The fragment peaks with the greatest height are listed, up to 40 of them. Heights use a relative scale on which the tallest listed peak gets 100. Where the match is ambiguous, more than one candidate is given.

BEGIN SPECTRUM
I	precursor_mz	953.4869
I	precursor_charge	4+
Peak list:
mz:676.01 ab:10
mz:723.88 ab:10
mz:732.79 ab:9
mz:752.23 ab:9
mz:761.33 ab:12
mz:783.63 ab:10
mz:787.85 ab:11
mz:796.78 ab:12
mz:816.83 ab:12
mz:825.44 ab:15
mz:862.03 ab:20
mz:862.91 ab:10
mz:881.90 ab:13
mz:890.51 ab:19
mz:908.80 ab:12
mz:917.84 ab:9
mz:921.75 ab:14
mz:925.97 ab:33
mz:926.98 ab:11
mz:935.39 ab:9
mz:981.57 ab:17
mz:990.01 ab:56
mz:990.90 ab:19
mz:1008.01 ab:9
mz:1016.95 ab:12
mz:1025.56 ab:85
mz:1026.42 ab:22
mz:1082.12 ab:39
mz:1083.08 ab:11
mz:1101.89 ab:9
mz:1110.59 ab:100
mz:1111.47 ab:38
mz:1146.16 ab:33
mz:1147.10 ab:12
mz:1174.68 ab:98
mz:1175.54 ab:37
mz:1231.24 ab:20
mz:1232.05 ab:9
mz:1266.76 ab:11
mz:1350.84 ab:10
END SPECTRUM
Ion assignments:
676.01,b13^2+
783.63,y23^3+
890.51,y16^2+
925.97,y17^2+
990.01,y18^2+
1025.56,y19^2+
1082.12,y20^2+
1110.59,y21^2+
1146.16,y22^2+
1174.68,y23^2+
1231.24,y24^2+
1266.76,y25^2+
Matches: {"HFDTASVYGTEAAIGAGLAQAM[Oxidation]DAGLVTRPQ[Deamidated]LFVTSK": "likely", "HFDTASVYGTEAAIGAGLAQ[Deamidated]AM[Oxidation]DAGLVTRPQLFVTSK": "unlikely"}
Neutral mass: 3809.918 Da

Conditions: Derived from Selaginella moellendorffii. Native extract in Tris/NaCl/NP40 buffer; SEC or triple-column ion exchange (PolyWax, PolyWax, PolyCAT) HPLC fractionation; SP3 or ultrafiltration buffer exchange, reduction/alkylation, trypsin digest, C18 desalting; 75 min data-dependent LC-MS/MS on Orbitrap Fusion/Lumos. The sample: run type: fraction series; material: green tissue; extract: native protein extract, size exclusion chromatography; fraction: SEC fraction 26. Proteins were cut into peptides with trypsin. Instrument = Orbitrap Fusion Lumos. Low-resolution MS/MS; allow 0.5 m/z on fragment masses.